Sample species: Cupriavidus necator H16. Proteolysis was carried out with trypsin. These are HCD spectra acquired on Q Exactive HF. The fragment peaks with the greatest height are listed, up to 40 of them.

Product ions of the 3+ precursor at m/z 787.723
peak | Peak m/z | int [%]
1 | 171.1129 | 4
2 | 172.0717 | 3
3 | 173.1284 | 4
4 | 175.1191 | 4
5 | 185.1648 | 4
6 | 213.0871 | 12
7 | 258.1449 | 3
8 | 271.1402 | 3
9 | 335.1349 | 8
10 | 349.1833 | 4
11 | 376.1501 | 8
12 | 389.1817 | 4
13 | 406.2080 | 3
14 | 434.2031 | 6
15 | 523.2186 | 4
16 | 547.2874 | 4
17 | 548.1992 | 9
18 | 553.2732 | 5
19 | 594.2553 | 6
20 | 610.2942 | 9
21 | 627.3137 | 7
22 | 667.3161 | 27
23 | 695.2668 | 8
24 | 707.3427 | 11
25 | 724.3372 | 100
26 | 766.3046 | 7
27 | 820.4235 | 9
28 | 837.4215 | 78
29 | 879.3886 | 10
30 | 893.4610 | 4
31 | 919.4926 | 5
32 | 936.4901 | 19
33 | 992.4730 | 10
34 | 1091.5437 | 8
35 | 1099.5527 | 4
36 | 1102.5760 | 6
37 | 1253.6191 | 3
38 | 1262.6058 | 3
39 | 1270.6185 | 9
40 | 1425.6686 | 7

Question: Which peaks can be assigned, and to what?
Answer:
175.1191	y1 +R
349.1833	y3 +SS
553.2732	y5 +GF
610.2942	y6 +G
667.3161	y7 +G
724.3372	y8 +G
837.4215	y9 +L
936.4901	y10 +V
1099.5527	y11 +Y
1270.6185	y13 +GN
548.1992	b5
695.2668	b6 +F
766.3046	b7 +A
879.3886	b8 +L
992.4730	b9 +L
1091.5437	b10 +V
1262.6058	b12 +GN
1425.6686	b13 +Y
171.1129	int(LG)
172.0717	int(GN)
213.0871	int(DP)
271.1402	int(VGN)
335.1349	int(GNY)
376.1501	int(PDY)
434.2031	int(VGNY)
523.2186	int(PDYF)
594.2553	int(PDYFA)
707.3427	int(PDYFAL)

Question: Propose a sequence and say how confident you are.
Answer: GDPDYFALLVGNYVLGGGGFSSR
Assignment confidence: 0.99

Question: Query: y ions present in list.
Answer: y1, y3, y5, y6, y7, y8, y9, y10, y11 and y13.

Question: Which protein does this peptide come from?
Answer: Insulinase family protein (H16_A0365, Q0KEQ5), residues 291 to 313.